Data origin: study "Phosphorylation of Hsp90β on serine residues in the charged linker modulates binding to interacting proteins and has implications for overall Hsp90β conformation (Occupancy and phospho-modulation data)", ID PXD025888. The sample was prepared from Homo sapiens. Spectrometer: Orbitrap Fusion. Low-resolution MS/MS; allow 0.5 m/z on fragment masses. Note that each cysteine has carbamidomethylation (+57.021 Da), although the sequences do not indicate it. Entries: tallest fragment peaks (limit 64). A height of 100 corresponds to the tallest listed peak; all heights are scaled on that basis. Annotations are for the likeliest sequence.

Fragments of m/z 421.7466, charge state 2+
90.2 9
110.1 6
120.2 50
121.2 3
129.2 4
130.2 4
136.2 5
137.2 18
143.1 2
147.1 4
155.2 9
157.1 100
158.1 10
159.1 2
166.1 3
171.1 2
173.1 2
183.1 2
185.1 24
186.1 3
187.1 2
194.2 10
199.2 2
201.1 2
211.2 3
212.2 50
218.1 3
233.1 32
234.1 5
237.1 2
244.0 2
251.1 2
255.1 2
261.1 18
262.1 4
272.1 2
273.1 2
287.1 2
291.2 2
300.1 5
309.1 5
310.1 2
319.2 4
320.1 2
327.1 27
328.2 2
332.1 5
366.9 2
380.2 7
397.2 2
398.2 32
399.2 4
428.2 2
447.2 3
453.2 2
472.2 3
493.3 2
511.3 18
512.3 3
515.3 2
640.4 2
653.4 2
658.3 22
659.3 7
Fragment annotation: {"y1 +K(+8)": 155.2, "y2 +G": 212.2, "y3 +D": 327.1, "y4 +A": 398.2, "y5 +L": 511.3, "y6 +F": 658.3, "b2 +AI": 185.1, "b3 +F": 332.1, "y1-H2O": 137.2, "y2-H2O": 194.2, "y3-H2O": 309.1, "y4-H2O": 380.2, "y5-H2O": 493.3, "y6-H2O": 640.4, "a2": 157.1, "imm F": 120.2, "y4 13C": 399.2, "y5 13C": 512.3, "y6 13C": 659.3}
Peptide: AIFLADGK(+8) 0.99
Molecular formula: C33[13C]6H63N7[15N]2O11 | Calculated mass: 841.4789 Da | Intensity explained: 69% | Cleavages seen: 6 of 7 | Protein: Coronin-1B (CORO1B, Q9BR76) | Protein's organism: Homo sapiens | Precursor neutral mass: 841.479 Da | Residues whose order the peaks leave open: A1-I2